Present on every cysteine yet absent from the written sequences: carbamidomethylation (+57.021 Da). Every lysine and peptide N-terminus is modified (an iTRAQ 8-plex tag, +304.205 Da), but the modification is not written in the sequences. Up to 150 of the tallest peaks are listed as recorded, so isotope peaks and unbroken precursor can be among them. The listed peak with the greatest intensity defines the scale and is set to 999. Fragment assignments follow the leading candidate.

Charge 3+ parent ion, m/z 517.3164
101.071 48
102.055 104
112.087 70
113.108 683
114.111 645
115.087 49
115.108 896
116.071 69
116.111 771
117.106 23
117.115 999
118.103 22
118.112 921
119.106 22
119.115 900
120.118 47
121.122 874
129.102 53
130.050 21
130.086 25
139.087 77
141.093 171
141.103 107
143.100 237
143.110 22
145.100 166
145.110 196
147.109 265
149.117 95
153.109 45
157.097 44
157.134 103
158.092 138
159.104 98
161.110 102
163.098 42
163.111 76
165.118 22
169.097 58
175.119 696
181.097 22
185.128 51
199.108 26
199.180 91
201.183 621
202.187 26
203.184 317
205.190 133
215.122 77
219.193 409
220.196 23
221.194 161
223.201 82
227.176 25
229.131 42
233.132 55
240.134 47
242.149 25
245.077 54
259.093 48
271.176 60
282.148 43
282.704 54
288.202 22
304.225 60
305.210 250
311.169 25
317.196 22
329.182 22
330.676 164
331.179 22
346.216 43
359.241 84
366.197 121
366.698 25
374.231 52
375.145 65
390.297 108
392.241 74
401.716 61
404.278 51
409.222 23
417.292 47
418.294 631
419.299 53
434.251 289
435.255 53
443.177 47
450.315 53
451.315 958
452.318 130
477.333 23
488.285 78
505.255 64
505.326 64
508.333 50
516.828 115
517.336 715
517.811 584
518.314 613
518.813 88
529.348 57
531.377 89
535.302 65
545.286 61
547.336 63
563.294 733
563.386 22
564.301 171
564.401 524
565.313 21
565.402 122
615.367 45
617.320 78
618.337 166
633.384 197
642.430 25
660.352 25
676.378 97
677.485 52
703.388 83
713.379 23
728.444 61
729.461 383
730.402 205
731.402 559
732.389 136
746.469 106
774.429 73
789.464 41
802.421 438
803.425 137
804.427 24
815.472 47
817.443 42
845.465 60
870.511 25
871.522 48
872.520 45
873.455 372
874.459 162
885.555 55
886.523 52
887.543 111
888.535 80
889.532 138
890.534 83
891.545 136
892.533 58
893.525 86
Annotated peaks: {"117.115": "tag reporter", "451.315": "y1", "118.112": "tag reporter", "119.115": "tag reporter", "115.108": "tag reporter", "121.122": "tag reporter", "116.111": "tag reporter", "563.294": "b2", "113.108": "tag reporter", "114.111": "tag reporter", "564.401": "y2", "802.421": "b5", "873.455": "b6", "434.251": "b1", "305.210": "whole tag", "564.301": "b2 isotope", "874.459": "b6 isotope", "803.425": "b5 isotope", "452.318": "y1 isotope", "565.402": "y2 isotope", "102.055": "imm(E)", "774.429": "a5", "535.302": "a2", "545.286": "b2-H2O", "845.465": "a6", "282.704": "y2 2+", "435.255": "b1 isotope", "677.485": "y3", "120.118": "tag reporter", "240.134": "PAA internal", "660.352": "b3", "311.169": "PAAA internal", "804.427": "b5 2nd isotope", "117.106": "tag reporter", "713.379": "b4-H2O", "119.106": "tag reporter", "118.103": "tag reporter"}
Best candidate: EEPAAAILK
Reliability: 99%
Formula: C56[13C]14H120N16[15N]2O20 | Precursor error: -4.1 ppm | Share of listed intensity explained: 47% | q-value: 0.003 | From protein: Bifunctional purine biosynthesis protein PurH (purH, B0JL55) | Neutral mass: 1548.927 Da | Stretches of unproven order: none

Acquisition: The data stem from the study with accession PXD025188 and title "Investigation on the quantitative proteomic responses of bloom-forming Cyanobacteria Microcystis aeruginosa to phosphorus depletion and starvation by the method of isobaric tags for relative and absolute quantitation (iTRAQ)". This sample is of Microcystis aeruginosa origin. Sample details: strain: FACHB-905; material: cells; medium: BG-11 with varied phosphorus; time: 7 days; mixed conditions: phosphorus 5.4 mg/L (2 replicates), 0.054 mg/L (3 replicates), 0 mg/L (3 replicates); fraction: SCX fraction 6. Digested with trypsin. The peptide ions were fragmented by HCD; the mass spectrometer was Q Exactive HF.